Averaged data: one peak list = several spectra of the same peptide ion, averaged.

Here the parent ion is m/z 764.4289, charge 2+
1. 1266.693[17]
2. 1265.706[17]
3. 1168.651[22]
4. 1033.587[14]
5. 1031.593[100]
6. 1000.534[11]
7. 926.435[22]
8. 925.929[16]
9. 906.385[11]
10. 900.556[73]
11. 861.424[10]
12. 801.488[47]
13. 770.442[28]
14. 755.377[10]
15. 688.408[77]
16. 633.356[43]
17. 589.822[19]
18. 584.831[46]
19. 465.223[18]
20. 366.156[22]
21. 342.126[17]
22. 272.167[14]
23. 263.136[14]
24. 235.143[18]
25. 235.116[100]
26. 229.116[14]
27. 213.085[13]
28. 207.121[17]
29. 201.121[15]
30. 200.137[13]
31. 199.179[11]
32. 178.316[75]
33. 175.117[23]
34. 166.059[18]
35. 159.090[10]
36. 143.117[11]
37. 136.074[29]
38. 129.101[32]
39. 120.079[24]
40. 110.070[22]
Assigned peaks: 175.12 (y1 +R) | 688.41 (y6) | 801.49 (y7 +I) | 900.56 (y8 +V) | 1031.59 (y9 +M) | 1168.65 (y10 +H) | 584.83 (y10^2+) | 1265.71 (y11 +P) | 633.36 (y11^2+) | 263.14 (b2 +VY) | 235.14 (a2) | 207.12 (internal PH-CO) | 235.12 (internal PH) | 366.16 (internal PHM) | 465.22 (internal PHMV) | 110.07 (H immonium) | 120.08 (F immonium) | 136.07 (Y immonium) | 1266.69 (y11 isotope)
ID: VYPHMVIPLFVGR
Confidence: very strong
Theoretical neutral mass: 1526.8432 Da
Bonds covered: 7 of 12
From protein: Lon protease (lon, P0A9M0)
Residues: 21-33
Order not fixed by the main ion series: V1-Y2, P8-G12

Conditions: The biological source of the sample is Escherichia coli. Dissociation method: HCD.